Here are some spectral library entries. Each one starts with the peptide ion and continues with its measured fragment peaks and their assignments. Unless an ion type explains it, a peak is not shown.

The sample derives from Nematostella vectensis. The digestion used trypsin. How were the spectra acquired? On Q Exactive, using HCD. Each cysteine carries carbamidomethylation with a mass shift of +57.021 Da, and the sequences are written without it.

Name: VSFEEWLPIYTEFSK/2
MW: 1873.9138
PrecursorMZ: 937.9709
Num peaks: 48
129.103 2 y1-18
147.113 2 y1
159.092 5 Imm-W
159.113 3 a2
183.150 3 LP-28 internal
187.108 4 b2
207.114 5 SF-28 internal
211.145 2 LP internal
234.146 4 y2
235.108 8 SF internal
249.124 4 FE-28 internal
259.093 8 EE internal
277.119 12 FE internal
300.171 3 WL internal
316.130 4 EW internal
316.166 12 b3-18
334.179 2 b3
346.140 2 SFE-18 internal
364.152 7 SFE internal
374.209 4 PIY internal
381.214 6 y3
406.162 11 FEE internal
429.213 3 EWL internal
435.227 3 y7-18^2+
463.221 5 b4
475.255 2 PIYT internal
493.195 10 SFEE internal
510.258 5 y4
558.260 2 EEWL internal
574.247 3 b5-18
592.259 7 b5
604.297 7 PIYTE internal
611.306 10 y5
750.349 3 a6
751.368 6 PIYTEF internal
760.333 3 b6-18
774.365 14 y6
778.345 6 b6
863.430 2 a7
887.450 2 y7
891.430 6 b7
966.491 3 y8-18
984.507 100 y8
1097.591 28 y9
1283.673 20 y10
1394.715 2 y11-18
1412.716 11 y11
1541.756 4 y12
Match confidence: very strong

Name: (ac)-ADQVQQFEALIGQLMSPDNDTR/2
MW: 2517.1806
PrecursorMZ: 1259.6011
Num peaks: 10
276.166 16 y2
357.141 28 b3
391.195 23 y3
456.211 69 b4
712.325 29 b6
717.320 100 y6
804.351 78 y7
859.405 38 b7
1059.478 26 b9
1233.558 59 y11
Match confidence: very strong

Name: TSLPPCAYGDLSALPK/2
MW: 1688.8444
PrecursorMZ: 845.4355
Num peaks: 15
129.103 25 y1-18
136.076 6 Imm-Y
147.113 4 y1
171.077 3 b2-18
189.088 5 b2
226.155 4 y2-18
244.166 35 y2
284.161 10 b3-18
496.279 3 b5
646.323 6 y12^2+
694.850 100 y13^2+
800.454 3 y8
963.515 3 y9
1291.645 13 y12
1388.696 12 y13
Match confidence: very strong

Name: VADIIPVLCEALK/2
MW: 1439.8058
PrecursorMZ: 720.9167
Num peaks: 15
129.103 16 y1-18
143.118 8 a2
147.113 7 y1
171.114 16 b2
286.141 56 b3
300.157 16 ADI internal
314.209 72 y3-17
371.231 36 a4
399.225 41 b4
413.243 12 ADII internal
442.268 9 y4-18
670.326 9 PVLCEA internal
733.392 8 y6
929.516 100 y8
1042.607 15 y9
Match confidence: very strong

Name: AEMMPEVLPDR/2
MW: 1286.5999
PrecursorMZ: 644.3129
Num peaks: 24
102.055 6 Imm-E
104.054 26 Imm-M
173.093 14 a2
175.120 13 y1
199.108 4 PE-28 internal
201.088 61 b2
227.104 8 PE internal
235.094 5 MM-28 internal
263.090 3 MM internal
304.134 3 a3
326.172 7 PEV internal
332.128 50 b3
370.176 2 y3-17
413.228 22 y7^2+
439.258 2 PEVL internal
463.170 2 b4
478.749 3 y8^2+
500.285 9 y4
599.354 11 y5
728.402 6 y6
808.423 2 y7-17
825.449 100 y7
956.489 10 y8
1087.526 7 y9
Match confidence: very strong